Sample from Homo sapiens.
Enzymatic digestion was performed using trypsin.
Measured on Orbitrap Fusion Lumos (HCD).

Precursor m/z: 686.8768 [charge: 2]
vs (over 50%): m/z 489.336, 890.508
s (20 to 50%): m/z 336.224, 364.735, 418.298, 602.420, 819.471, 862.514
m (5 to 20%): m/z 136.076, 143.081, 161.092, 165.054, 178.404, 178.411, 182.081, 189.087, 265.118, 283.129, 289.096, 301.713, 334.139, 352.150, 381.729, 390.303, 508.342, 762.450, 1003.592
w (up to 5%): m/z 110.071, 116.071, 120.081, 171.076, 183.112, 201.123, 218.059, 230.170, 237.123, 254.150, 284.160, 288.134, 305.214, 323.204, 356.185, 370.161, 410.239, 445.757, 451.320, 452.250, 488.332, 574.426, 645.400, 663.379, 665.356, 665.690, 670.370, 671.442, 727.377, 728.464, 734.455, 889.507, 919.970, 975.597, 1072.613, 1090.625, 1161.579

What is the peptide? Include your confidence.
* (tmtpro)-IAIC(cam)GAISTY 99%

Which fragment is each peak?
182.081 → y1
283.129 → y2
370.161 → y3
418.298 → b1
489.336 → b2
602.420 → b3
762.450 → b4
819.471 → b5
890.508 → b6
1003.592 → b7
1090.625 → b8
265.118 → y2-H2O
352.150 → y3-H2O
1072.613 → b8-H2O
390.303 → a1
574.426 → a3
734.455 → a4
862.514 → a6
975.597 → a7
161.092 → ST-CO internal
171.076 → ST-H2O internal
183.112 → IS-H2O internal
189.087 → ST internal
201.123 → IS internal
218.059 → C(cam)G internal
289.096 → C(cam)GA internal
136.076 → Imm-Y
305.214 → tag ion

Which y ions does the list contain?
y1, y2 and y3.

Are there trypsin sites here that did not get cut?
No missed sites.

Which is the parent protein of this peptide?
Prostaglandin reductase 1 (PTGR1, Q14914), residues 236 to 245.

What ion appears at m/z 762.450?
Ion: b4. m/z: 762.450. Corresponds to the first 4 residues (IAIC), charge 1+.